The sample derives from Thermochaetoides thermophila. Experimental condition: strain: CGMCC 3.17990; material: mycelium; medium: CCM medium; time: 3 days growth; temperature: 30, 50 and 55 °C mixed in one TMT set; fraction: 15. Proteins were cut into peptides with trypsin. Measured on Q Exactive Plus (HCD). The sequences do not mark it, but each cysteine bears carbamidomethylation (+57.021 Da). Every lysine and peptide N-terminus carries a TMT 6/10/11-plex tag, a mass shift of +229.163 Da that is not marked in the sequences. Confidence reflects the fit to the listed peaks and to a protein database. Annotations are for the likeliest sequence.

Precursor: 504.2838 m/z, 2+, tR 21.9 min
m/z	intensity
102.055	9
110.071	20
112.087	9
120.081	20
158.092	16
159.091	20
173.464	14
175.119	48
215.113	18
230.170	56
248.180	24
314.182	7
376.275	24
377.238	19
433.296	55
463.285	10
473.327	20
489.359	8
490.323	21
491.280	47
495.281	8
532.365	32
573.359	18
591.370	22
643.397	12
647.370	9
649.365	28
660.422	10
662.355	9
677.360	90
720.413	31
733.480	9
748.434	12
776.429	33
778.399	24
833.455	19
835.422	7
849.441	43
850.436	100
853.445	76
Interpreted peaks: 112.087 R-17 immonium, 120.081 F immonium, 158.092 y1-17, 159.091 W immonium, 175.119 y1, 215.113 y2-17, 230.170 tag ion, 314.182 y3-17, 463.285 a3, 491.280 b3, 495.281 parent-18^2, 649.365 a4, 677.360 b4, 748.434 a5, 776.429 b5, 833.455 b6
First choice: GGFWVGR 95%
Mods: only the fixed ones
Calculated monoisotopic mass: 1006.5551 Da
Mass error: -2.1 ppm
Share of listed intensity explained: 42%
Bonds covered: 4 of 6
Protein: Delta(24)-sterol reductase (CTHT_0043670, G0S8W5)
Precursor neutral mass: 1006.553 Da
Order taken from the database: G1-F3